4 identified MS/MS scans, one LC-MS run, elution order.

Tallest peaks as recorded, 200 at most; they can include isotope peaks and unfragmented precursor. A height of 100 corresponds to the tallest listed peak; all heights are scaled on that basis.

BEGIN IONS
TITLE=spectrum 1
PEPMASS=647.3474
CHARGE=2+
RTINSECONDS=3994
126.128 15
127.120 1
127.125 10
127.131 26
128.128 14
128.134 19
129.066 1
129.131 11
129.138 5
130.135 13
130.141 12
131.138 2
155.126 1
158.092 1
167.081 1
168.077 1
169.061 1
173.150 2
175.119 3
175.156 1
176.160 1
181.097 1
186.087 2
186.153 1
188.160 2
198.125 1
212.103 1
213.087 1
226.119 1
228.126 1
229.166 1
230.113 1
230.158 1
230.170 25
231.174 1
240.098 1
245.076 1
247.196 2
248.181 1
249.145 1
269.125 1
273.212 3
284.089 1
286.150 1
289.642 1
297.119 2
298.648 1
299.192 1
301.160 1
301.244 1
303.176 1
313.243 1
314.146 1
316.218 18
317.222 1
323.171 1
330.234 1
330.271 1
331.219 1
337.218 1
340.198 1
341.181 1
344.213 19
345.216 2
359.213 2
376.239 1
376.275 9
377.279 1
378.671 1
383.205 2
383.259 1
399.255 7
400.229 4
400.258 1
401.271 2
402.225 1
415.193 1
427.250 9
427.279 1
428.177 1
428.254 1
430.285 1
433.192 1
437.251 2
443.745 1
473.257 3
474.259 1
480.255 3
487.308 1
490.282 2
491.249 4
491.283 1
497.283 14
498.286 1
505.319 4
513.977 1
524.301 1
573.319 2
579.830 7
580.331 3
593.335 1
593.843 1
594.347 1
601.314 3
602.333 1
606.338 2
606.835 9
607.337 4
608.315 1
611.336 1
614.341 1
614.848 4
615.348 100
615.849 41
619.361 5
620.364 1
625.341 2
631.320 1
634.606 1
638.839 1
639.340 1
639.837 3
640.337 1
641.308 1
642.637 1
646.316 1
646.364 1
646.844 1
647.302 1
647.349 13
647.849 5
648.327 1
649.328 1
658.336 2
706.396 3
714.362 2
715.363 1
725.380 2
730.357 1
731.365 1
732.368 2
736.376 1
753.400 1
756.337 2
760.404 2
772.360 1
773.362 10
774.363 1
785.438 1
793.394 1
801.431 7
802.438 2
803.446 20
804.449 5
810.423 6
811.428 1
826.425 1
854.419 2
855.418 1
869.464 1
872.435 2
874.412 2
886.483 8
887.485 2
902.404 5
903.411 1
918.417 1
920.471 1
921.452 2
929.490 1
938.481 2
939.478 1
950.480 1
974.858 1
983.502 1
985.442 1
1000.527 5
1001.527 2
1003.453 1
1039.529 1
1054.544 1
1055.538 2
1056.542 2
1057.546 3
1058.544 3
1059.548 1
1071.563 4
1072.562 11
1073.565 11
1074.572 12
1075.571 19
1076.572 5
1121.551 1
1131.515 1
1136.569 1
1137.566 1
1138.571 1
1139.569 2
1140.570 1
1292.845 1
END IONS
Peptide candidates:
* (tmt)-NM(ox)PSNEK(tmt), probability 0.99
Calculated mass: 1292.6800 Da; Source protein: Protein ERGIC-53 (LMAN1, P49257); Location: 457-463; Observed mass: 1292.680 Da
Peak identities: 376.275 -> y1+, 505.319 -> y2+, 619.361 -> y3+, 706.396 -> y4+, 803.446 -> y5+, 402.225 -> y5++, 950.480 -> y6+, 344.213 -> b1+, 491.249 -> b2+, 918.417 -> b6+, 487.308 -> y2-H2O+, 602.333 -> y3-NH3+, 785.438 -> y5-H2O+, 886.483 -> y6-CH4SO+, 427.250 -> b2-CH4SO+, 524.301 -> b3-CH4SO+, 611.336 -> b4-CH4SO+, 725.380 -> b5-CH4SO+, 854.419 -> b6-CH4SO+, 316.218 -> a1+, 615.348 -> prec-CH4SO++, 638.839 -> prec-NH3++, 647.349 -> prec++, 230.170 -> cleaved tag, 126.128 -> reporter ion, 127.120 -> reporter ion, 127.125 -> reporter ion, 127.131 -> reporter ion, 128.128 -> reporter ion, 128.134 -> reporter ion, 129.131 -> reporter ion, 129.138 -> reporter ion, 130.135 -> reporter ion, 130.141 -> reporter ion, 131.138 -> reporter ion, 231.174 -> cleaved tag isotope, 317.222 -> a1+ isotope, 345.216 -> b1+ isotope, 377.279 -> y1+ isotope, 428.254 -> b2-CH4SO+ isotope, 615.849 -> prec-CH4SO++ isotope, 620.364 -> y3+ isotope, 639.340 -> prec-NH3++ isotope, 647.849 -> prec++ isotope, 804.449 -> y5+ isotope, 855.418 -> b6-CH4SO+ isotope, 887.485 -> y6-CH4SO+ isotope

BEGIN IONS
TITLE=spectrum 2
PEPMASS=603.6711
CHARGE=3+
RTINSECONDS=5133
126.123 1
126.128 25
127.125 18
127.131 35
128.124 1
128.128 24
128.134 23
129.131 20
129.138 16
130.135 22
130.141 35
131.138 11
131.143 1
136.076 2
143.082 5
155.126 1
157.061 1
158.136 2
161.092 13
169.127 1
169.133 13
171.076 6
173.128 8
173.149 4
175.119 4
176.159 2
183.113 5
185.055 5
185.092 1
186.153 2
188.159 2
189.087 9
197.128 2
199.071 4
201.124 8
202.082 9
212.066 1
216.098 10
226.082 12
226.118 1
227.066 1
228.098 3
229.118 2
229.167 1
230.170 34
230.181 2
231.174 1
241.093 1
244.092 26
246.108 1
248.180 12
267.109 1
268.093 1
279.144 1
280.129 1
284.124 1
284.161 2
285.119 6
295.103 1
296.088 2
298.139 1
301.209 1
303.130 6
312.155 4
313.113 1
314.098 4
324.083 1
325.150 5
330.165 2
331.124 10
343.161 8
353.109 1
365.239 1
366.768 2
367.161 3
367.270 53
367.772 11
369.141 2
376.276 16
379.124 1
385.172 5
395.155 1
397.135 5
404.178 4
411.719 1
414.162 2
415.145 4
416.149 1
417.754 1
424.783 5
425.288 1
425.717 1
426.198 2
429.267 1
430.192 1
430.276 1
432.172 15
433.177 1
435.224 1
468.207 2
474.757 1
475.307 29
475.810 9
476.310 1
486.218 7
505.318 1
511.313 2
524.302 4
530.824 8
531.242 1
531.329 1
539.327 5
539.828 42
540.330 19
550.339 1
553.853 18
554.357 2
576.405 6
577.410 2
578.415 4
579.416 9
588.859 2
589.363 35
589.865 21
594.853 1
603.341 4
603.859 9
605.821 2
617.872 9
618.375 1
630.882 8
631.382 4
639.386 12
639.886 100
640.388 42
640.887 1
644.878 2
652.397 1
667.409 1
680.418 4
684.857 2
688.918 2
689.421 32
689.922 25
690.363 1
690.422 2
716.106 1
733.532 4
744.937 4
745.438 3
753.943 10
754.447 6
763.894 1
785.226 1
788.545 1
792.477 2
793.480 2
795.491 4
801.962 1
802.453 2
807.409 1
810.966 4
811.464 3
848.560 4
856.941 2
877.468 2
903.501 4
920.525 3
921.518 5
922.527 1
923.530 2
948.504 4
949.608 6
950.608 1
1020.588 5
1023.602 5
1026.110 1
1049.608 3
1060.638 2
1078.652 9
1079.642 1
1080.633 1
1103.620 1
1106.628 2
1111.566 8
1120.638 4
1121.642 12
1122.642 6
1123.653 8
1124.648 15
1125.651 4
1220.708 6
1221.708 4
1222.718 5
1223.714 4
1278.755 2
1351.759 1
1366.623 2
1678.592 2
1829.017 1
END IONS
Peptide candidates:
* TSNEVTVETDK(tmt)K(tmt), probability 0.99
Calculated mass: 1807.9933 Da; Source protein: Protein FAM114A2 (FAM114A2, Q9NRY5); Location: 223-234; Observed mass: 1807.991 Da
Peak identities: 376.276 -> y1+, 733.532 -> y2+, 367.270 -> y2++, 848.560 -> y3+, 424.783 -> y3++, 949.608 -> y4+, 475.307 -> y4++, 1078.652 -> y5+, 539.828 -> y5++, 589.363 -> y6++, 1278.755 -> y7+, 639.886 -> y7++, 689.421 -> y8++, 753.943 -> y9++, 810.966 -> y10++, 189.087 -> b2+, 303.130 -> b3+, 432.172 -> b4+, 531.242 -> b5+, 1060.638 -> y5-H2O+, 530.824 -> y5-H2O++, 630.882 -> y7-H2O++, 680.418 -> y8-H2O++, 744.937 -> y9-H2O++, 801.962 -> y10-H2O++, 802.453 -> y10-NH3++, 171.076 -> b2-H2O+, 285.119 -> b3-H2O+, 414.162 -> b4-H2O+, 415.145 -> b4-NH3+, 161.092 -> a2+, 404.178 -> a4+, 173.128 -> internal-VT-CO, 183.113 -> internal-VT-H2O, 201.124 -> internal-VT, 202.082 -> internal-SN, 216.098 -> internal-NE-CO, 226.082 -> internal-NE-H2O, 229.118 -> internal-EV, 244.092 -> internal-NE, 312.155 -> internal-EVT-H2O, 313.113 -> internal-SNE-H2O, 325.150 -> internal-NEV-H2O, 330.165 -> internal-EVT, 331.124 -> internal-SNE, 343.161 -> internal-NEV, 430.192 -> internal-SNEV, 230.170 -> cleaved tag, 126.123 -> reporter ion, 126.128 -> reporter ion, 127.125 -> reporter ion, 127.131 -> reporter ion, 128.124 -> reporter ion, 128.128 -> reporter ion, 128.134 -> reporter ion, 129.131 -> reporter ion, 129.138 -> reporter ion, 130.135 -> reporter ion, 130.141 -> reporter ion, 131.138 -> reporter ion, 131.143 -> reporter ion, 231.174 -> cleaved tag isotope, 367.772 -> y2++ isotope, 416.149 -> b4-NH3+ isotope, 425.288 -> y3++ isotope, 433.177 -> b4+ isotope, 475.810 -> y4++ isotope, 476.310 -> y4++ 2nd isotope, 531.329 -> y5-H2O++ isotope, 540.330 -> y5++ isotope, 589.865 -> y6++ isotope, 631.382 -> y7-H2O++ isotope, 640.388 -> y7++ isotope, 640.887 -> y7++ 2nd isotope, 689.922 -> y8++ isotope, 690.422 -> y8++ 2nd isotope, 745.438 -> y9-H2O++ isotope, 754.447 -> y9++ isotope, 811.464 -> y10++ isotope, 950.608 -> y4+ isotope

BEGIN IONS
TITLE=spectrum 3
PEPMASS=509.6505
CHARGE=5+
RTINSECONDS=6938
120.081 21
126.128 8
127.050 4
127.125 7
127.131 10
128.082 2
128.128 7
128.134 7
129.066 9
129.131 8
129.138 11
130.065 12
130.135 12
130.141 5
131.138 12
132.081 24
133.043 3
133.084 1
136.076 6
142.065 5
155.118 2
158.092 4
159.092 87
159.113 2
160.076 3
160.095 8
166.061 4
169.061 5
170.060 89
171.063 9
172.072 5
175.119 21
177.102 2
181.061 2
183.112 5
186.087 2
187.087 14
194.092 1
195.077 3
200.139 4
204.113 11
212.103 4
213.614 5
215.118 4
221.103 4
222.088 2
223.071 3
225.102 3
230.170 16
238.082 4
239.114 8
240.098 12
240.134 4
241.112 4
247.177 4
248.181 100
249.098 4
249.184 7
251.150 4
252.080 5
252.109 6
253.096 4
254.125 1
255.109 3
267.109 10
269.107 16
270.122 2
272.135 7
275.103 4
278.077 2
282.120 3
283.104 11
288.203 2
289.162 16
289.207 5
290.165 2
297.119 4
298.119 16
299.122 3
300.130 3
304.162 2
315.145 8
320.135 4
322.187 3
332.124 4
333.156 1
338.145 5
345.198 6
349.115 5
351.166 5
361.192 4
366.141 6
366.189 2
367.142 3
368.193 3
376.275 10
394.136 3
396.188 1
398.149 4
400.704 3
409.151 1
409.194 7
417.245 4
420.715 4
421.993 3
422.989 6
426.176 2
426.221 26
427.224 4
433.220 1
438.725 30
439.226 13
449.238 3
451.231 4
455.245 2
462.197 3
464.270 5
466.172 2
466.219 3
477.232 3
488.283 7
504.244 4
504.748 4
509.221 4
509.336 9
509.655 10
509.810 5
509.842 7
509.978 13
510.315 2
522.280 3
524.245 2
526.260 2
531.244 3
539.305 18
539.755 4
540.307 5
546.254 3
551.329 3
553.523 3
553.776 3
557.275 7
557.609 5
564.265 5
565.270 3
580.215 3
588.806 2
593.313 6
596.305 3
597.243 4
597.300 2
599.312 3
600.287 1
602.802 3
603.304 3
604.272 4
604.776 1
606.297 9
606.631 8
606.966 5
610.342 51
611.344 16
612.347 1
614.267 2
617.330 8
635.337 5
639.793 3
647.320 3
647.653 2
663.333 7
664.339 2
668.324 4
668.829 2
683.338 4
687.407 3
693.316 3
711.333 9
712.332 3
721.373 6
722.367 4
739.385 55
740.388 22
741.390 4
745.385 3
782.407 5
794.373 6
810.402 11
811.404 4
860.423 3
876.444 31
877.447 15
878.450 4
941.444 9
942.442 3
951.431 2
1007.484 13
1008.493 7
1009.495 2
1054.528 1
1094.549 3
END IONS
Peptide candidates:
* (tmt)-WQQGNIFSC(cam)SVMHEALHNR with an M+1 precursor, probability 0.98
Calculated mass: 2542.2161 Da; Source protein: Immunoglobulin heavy constant gamma 3 (IGHG3, P01860); Location: 347-365; Observed mass: 2543.216 Da (M+1 peak)
Peak identities: 175.119 -> y1+, 289.162 -> y2+, 426.221 -> y3+, 213.614 -> y3++, 539.305 -> y4+, 610.342 -> y5+, 739.385 -> y6+, 876.444 -> y7+, 438.725 -> y7++, 1007.484 -> y8+, 504.244 -> y8++, 553.776 -> y9++, 597.300 -> y10++, 158.092 -> y1-NH3+, 272.135 -> y2-NH3+, 409.194 -> y3-NH3+, 522.280 -> y4-NH3+, 593.313 -> y5-NH3+, 721.373 -> y6-H2O+, 361.192 -> y6-H2O++, 300.130 -> internal-QGN, 320.135 -> internal-HEA-H2O, 322.187 -> internal-ALH, 338.145 -> internal-HEA, 398.149 -> internal-MHE, 451.231 -> internal-HEAL, 120.081 -> imm. F, 133.043 -> imm. C(cam), 159.092 -> imm. W, 230.170 -> cleaved tag, 126.128 -> reporter ion, 127.125 -> reporter ion, 127.131 -> reporter ion, 128.128 -> reporter ion, 128.134 -> reporter ion, 129.131 -> reporter ion, 129.138 -> reporter ion, 130.135 -> reporter ion, 130.141 -> reporter ion, 131.138 -> reporter ion, 160.095 -> imm. W isotope, 290.165 -> y2+ isotope, 427.224 -> y3+ isotope, 439.226 -> y7++ isotope, 504.748 -> y8++ isotope, 540.307 -> y4+ isotope, 611.344 -> y5+ isotope, 612.347 -> y5+ 2nd isotope, 740.388 -> y6+ isotope, 741.390 -> y6+ 2nd isotope, 877.447 -> y7+ isotope, 878.450 -> y7+ 2nd isotope, 1008.493 -> y8+ isotope, 1009.495 -> y8+ 2nd isotope

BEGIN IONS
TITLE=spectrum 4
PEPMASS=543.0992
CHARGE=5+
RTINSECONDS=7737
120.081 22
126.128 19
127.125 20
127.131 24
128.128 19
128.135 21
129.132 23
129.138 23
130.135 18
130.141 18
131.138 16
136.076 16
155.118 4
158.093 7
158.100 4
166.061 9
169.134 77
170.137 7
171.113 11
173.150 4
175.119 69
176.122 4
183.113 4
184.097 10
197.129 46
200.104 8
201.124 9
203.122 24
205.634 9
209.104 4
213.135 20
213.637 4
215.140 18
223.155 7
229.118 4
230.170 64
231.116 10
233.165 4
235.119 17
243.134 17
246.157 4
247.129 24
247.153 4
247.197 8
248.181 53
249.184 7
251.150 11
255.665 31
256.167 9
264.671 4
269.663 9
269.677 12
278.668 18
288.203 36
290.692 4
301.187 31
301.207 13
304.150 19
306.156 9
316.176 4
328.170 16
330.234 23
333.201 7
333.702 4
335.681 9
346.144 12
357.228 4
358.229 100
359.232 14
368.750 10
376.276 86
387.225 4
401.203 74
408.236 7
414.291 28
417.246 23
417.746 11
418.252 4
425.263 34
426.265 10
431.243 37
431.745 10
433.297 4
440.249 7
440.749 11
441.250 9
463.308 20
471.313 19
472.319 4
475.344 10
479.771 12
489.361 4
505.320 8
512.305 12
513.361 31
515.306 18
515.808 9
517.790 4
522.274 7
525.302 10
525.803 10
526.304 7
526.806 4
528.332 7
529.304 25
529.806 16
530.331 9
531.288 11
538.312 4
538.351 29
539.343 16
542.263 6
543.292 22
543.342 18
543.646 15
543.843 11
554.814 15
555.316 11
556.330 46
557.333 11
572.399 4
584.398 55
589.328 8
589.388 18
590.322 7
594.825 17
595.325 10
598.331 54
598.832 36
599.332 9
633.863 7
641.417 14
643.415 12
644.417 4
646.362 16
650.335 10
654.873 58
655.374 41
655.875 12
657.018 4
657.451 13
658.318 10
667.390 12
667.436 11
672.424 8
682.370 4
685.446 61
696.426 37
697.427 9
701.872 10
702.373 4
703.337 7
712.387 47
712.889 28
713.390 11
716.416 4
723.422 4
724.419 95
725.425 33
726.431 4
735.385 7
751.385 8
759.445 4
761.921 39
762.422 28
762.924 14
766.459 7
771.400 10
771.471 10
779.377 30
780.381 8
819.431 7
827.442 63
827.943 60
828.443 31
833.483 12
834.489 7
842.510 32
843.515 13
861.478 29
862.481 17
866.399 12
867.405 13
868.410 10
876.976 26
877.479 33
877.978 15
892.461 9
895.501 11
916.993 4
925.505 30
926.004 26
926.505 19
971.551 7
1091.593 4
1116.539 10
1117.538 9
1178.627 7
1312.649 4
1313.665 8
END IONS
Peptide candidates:
* (tmt)-QPTPAHPVMVDLSGREVELHLR with an M+1 precursor, probability 0.99
Calculated mass: 2709.4587 Da; Source protein: Laminin subunit alpha-3 (LAMA3, Q16787); Location: 926-947; Observed mass: 2710.460 Da (M+1 peak)
Peak identities: 175.119 -> y1+, 288.203 -> y2+, 425.263 -> y3+, 213.135 -> y3++, 538.351 -> y4+, 269.677 -> y4++, 667.390 -> y5+, 766.459 -> y6+, 895.501 -> y7+, 554.814 -> y9++, 598.331 -> y10++, 654.873 -> y11++, 712.387 -> y12++, 761.921 -> y13++, 827.442 -> y14++, 876.976 -> y15++, 925.505 -> y16++, 358.229 -> b1+, 556.330 -> b3+, 724.419 -> b5+, 861.478 -> b6+, 431.243 -> b6++, 479.771 -> b7++, 529.304 -> b8++, 594.825 -> b9++, 701.872 -> b11++, 158.093 -> y1-NH3+, 408.236 -> y3-NH3+, 517.790 -> y8-NH3++, 1091.593 -> y9-NH3+, 1178.627 -> y10-NH3+, 589.328 -> y10-H2O++, 646.362 -> y11-NH3++, 916.993 -> y16-NH3++, 330.234 -> a1+, 528.332 -> a3+, 696.426 -> a5+, 833.483 -> a6+, 169.134 -> internal-PV-CO, 183.113 -> internal-LS-H2O, 197.129 -> internal-PV, 201.124 -> internal-LS, 203.122 -> internal-VM-CO, 209.104 -> internal-AH, 215.140 -> internal-EL-CO, 223.155 -> internal-LH-CO, 229.118 -> internal-DL, 231.116 -> internal-VM, 235.119 -> internal-HP, 243.134 -> internal-EL, 251.150 -> internal-LH, 306.156 -> internal-PAH, 328.170 -> internal-PVM, 346.144 -> internal-MVD, 542.263 -> internal-PVMVD, 230.170 -> cleaved tag, 126.128 -> reporter ion, 127.125 -> reporter ion, 127.131 -> reporter ion, 128.128 -> reporter ion, 128.135 -> reporter ion, 129.132 -> reporter ion, 129.138 -> reporter ion, 130.135 -> reporter ion, 130.141 -> reporter ion, 131.138 -> reporter ion, 170.137 -> internal-PV-CO isotope, 176.122 -> y1+ isotope, 213.637 -> y3++ isotope, 359.232 -> b1+ isotope, 426.265 -> y3+ isotope, 431.745 -> b6++ isotope, 529.806 -> b8++ isotope, 555.316 -> y9++ isotope, 557.333 -> b3+ isotope, 595.325 -> b9++ isotope, 598.832 -> y10++ isotope, 599.332 -> y10++ 2nd isotope, 655.374 -> y11++ isotope, 655.875 -> y11++ 2nd isotope, 697.427 -> a5+ isotope, 702.373 -> b11++ isotope, 712.889 -> y12++ isotope, 713.390 -> y12++ 2nd isotope, 725.425 -> b5+ isotope, 726.431 -> b5+ 2nd isotope, 762.422 -> y13++ isotope, 762.924 -> y13++ 2nd isotope, 827.943 -> y14++ isotope, 828.443 -> y14++ 2nd isotope, 834.489 -> a6+ isotope, 862.481 -> b6+ isotope, 877.479 -> y15++ isotope, 877.978 -> y15++ 2nd isotope, 926.004 -> y16++ isotope, 926.505 -> y16++ 2nd isotope

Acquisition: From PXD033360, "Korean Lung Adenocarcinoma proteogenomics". The sample originates from Homo sapiens. Conditions of this sample: material: lung tissue; clinical group: never-smoker lung adenocarcinoma without EGFR or ALK alteration; extract: tryptic peptides, high-pH reversed-phase fraction, global proteome; fraction: 10. The peptides result from digestion with trypsin. How were the spectra acquired? On Q Exactive, using HCD.